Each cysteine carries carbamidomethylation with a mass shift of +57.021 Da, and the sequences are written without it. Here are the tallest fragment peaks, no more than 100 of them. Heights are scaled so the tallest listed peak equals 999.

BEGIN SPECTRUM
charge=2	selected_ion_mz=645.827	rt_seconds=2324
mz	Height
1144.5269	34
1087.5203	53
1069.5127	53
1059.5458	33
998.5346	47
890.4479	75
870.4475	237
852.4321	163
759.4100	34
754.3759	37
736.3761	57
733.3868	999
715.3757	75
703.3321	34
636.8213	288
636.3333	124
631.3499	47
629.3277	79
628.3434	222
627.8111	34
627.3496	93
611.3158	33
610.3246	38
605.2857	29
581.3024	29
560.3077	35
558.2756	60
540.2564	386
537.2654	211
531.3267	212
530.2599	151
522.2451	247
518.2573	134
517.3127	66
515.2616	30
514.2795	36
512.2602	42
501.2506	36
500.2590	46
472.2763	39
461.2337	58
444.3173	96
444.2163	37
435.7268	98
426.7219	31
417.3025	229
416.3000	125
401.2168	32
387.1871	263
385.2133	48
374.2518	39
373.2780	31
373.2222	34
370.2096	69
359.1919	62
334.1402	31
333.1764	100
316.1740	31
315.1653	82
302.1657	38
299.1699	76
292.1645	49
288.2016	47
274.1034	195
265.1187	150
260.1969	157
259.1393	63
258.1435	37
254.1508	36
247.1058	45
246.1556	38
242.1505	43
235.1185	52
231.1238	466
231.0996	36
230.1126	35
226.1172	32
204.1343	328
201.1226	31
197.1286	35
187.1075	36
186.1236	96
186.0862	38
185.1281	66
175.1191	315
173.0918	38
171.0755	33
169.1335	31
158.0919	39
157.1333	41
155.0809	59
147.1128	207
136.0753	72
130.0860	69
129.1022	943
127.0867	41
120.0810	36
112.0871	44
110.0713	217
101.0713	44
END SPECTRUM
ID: EYKHPVGFEGK
Assignment confidence: 99%
Explained intensity: 53%
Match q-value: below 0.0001
Protein match: Dimethylaniline monooxygenase [N-oxide-forming] 2 (Fmo2, Q8K2I3)
Protein positions: 175-185
Organism: Mus musculus
Measured neutral mass: 1289.639 Da
Residues whose order the peaks leave open: G7-F8
Assigned peaks:
110.0713	immonium H
120.0810	immonium F
129.1022	y1-18
130.0860	y1-17
136.0753	immonium Y
147.1128	y1
169.1335	int. PV-28
186.1236	y2-18
187.1075	y2-17
197.1286	int. PV
204.1343	y2
235.1185	int. HP
254.1508	int. PVG
265.1187	a2
292.1645	int. YK
315.1653	y3-18
333.1764	y3
334.1402	int. GFE
401.2168	int. PVGF
426.7219	y8-18^2
435.7268	y8^2
530.2599	int. PVGFE
537.2654	y5
540.2564	b4-18
581.3024	y10^2
636.3333	y6
636.8213	prec-18^2
715.3757	y7-18
733.3868	y7
736.3761	b6-18
852.4321	y8-18
870.4475	y8
998.5346	y9
1069.5127	b9-18
1087.5203	b9

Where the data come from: The biological source of the sample is Mus musculus. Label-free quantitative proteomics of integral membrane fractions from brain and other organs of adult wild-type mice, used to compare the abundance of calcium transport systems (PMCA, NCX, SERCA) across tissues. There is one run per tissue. Protein cleavage by trypsin.